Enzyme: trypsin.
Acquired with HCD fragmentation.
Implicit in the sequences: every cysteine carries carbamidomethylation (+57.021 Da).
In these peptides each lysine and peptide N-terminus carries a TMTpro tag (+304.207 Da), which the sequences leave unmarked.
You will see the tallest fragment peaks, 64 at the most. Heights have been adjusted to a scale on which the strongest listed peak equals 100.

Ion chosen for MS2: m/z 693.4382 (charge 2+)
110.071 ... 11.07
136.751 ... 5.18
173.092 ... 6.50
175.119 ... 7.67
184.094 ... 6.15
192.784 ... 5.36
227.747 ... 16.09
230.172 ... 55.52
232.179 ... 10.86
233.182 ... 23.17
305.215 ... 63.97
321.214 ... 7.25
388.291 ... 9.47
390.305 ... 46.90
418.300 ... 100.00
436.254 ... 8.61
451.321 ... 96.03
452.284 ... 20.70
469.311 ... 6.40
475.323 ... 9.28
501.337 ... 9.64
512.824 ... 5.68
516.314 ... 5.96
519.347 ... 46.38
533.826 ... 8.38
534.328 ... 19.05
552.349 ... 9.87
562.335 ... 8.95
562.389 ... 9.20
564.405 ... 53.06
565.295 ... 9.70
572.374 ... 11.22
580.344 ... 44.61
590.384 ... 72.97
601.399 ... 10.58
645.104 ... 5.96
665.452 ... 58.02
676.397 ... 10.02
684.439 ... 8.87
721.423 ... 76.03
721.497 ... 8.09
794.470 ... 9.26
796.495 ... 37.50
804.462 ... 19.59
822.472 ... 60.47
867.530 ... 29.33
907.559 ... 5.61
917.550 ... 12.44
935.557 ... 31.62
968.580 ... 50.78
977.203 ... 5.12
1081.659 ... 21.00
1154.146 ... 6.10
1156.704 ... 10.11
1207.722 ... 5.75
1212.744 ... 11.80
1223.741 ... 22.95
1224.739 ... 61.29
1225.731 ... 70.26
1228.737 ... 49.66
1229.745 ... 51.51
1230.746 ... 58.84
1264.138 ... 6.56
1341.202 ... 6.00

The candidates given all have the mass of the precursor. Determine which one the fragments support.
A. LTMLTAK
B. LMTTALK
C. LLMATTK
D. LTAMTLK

Candidate D.

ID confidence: 99%
Peak assignments:
173.092	int(TA)
305.215	whole tag
390.305	a(1)
418.300	b(1)
451.321	y(1)
501.337	b(2)-H2O
519.347	b(2)
562.389	a(3)
564.405	y(2)
572.374	b(3)-H2O
590.384	b(3)
665.452	y(3)
684.439	precursor-H2O++
721.423	b(4)
796.495	y(4)
804.462	b(5)-H2O
822.472	b(5)
867.530	y(5)
907.559	a(6)
917.550	b(6)-H2O
935.557	b(6)
968.580	y(6)